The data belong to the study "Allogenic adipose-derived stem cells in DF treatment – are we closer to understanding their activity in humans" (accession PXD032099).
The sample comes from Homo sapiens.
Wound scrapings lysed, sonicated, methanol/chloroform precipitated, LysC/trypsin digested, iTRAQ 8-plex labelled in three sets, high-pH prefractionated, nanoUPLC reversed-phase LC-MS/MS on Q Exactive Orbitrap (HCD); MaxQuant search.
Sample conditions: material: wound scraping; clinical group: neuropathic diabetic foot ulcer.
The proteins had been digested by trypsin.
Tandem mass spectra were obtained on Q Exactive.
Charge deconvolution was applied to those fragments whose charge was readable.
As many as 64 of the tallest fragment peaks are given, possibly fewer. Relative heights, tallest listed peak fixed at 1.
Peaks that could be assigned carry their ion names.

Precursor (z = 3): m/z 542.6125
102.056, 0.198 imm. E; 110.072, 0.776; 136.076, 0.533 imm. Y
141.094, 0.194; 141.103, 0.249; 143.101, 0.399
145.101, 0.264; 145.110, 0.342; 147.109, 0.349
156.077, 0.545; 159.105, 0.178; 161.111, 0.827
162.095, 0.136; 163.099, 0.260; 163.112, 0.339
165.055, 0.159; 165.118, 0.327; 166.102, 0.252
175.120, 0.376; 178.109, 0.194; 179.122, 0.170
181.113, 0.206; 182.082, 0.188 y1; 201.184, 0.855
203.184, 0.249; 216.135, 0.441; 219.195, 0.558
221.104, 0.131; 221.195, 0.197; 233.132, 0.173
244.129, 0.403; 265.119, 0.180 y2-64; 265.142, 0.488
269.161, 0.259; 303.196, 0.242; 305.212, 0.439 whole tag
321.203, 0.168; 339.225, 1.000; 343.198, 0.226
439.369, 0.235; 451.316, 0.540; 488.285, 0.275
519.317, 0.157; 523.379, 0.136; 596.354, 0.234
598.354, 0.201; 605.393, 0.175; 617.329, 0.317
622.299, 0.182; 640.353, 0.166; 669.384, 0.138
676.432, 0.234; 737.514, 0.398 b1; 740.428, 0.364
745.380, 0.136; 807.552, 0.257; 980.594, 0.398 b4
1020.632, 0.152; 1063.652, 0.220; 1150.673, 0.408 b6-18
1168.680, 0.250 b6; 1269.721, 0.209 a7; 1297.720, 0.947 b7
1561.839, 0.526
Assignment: (itraq8)-K(itraq8)GGETSEM(ox)Y
Probability correct: 99%
Mods: an iTRAQ 8-plex tag on the N-terminus, an iTRAQ 8-plex tag on K1 and oxidation on M8 | Monoisotopic mass: 1624.8228 Da | Cleavages seen: 5 of 8 | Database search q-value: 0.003 | Observed mass: 1624.816 Da | Specificity: one end was not made by the enzyme